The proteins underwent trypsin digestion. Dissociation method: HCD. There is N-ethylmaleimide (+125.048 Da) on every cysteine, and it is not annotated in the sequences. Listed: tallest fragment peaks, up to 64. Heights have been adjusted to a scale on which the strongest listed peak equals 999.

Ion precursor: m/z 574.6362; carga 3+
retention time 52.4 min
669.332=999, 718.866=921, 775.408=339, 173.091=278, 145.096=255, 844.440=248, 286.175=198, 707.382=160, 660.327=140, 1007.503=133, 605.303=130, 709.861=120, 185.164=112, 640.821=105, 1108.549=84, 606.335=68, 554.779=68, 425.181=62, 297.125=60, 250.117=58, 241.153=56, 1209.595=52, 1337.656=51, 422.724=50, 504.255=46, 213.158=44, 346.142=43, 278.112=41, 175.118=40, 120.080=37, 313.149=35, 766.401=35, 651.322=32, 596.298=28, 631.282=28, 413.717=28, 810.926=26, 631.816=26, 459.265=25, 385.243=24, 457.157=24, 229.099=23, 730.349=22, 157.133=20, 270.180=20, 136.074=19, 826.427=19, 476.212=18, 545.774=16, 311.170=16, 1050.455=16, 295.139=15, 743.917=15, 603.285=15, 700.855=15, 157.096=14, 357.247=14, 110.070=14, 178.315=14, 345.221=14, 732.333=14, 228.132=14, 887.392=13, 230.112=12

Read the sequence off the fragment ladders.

The precursor has m/z 574.6362 and charge 3+, which gives a neutral mass of 1720.887 Da.

Reading from the C-terminal end, the y series starts at water plus a proton (19.018):
y1 175.118: +156.100 = R
y3 345.221: +170.103 = a gap (could be A + V, or G + L/I, in either order)
y4 459.265: +114.044 = N
y5 606.335: +147.070 = F
y6 707.382: +101.047 = T
y7 844.440: +137.058 = H
y8 1007.503: +163.063 = Y
y9 1108.549: +101.046 = T
y10 1209.595: +101.046 = T
y 1337.656: +128.061 = a gap (could be Q, or A + G, in either order)
Mass difference, last y ion to MH+: 384.24 = a gap, left open

b series (read from the N-terminus; start 1.007, a proton):
b2 173.091: +172.084 = a gap (could be A + T, in either order)
b3 286.175: +113.084 = L/I
b4 385.243: +99.068 = V

From these steps alone: <gap 172.084>LV<gap 128.061>TTYHTFN<gap 170.103>R. I and L are not distinguished.

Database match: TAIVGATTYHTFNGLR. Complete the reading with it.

172.084 = TA (calculated 172.085)
128.061 = GA (calculated 128.059)
170.103 = GL (calculated 170.106)
Peptide mass: 1720.890 Da (calculated).

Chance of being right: 99%
Fragment annotation:
110.070	immonium H
120.080	immonium F
136.074	immonium Y
145.096	a2
157.096	int. VG
173.091	b2
175.118	y1
185.164	int. IV-28
213.158	int. IV
228.132	int. VGA
230.112	int. GAT
270.180	int. IVG
286.175	b3
345.221	y3
357.247	a4
385.243	b4
413.717	y7-18^2
422.724	y7^2
459.265	y4
504.255	y8^2
545.774	y9-18^2
554.779	y9^2
596.298	y10-18^2
605.303	y10^2
606.335	y5
631.816	y11-18^2
640.821	y11^2
660.327	y12-18^2
669.332	y12^2
707.382	y6
709.861	y13-18^2
718.866	y13^2
766.401	y14-18^2
775.408	y14^2
810.926	y15^2
826.427	y7-18
844.440	y7
1007.503	y8
1108.549	y9
1209.595	y10
1337.656	y12